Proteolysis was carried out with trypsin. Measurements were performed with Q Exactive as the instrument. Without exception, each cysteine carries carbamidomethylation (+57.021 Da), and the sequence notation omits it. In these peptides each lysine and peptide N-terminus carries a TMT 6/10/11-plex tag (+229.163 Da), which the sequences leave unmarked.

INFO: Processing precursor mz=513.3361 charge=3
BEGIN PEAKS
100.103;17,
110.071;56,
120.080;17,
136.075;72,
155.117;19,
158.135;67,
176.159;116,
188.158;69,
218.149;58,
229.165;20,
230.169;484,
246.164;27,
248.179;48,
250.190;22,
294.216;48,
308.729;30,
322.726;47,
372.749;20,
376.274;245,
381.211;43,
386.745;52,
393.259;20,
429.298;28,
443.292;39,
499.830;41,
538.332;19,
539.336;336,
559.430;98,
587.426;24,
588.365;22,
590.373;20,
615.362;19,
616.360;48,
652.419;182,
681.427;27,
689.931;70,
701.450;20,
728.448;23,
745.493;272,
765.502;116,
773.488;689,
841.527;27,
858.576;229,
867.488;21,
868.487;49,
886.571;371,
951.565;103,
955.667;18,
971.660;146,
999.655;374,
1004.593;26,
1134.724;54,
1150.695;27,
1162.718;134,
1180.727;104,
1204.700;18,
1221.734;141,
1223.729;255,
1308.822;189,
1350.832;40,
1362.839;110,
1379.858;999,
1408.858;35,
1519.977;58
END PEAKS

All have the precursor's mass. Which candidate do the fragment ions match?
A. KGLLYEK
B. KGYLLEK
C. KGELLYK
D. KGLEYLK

The peptide is KGELLYK (C). The counts of b and y ions that match are 6 for A, 6 for B, 12 for C and 8 for D.

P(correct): 0.99
Fragment ions:
y1	376.274
y2	539.336
y3	652.419
y4	765.502
y6	951.565
b1	587.426
b1^2	294.216
b2^2	322.726
b3	773.488
b4	886.571
b5	999.655
b6	1162.718
a1	559.430
a3	745.493
a4	858.576
a5	971.660
a6	1134.724
imm Y	136.075
intact tag	230.169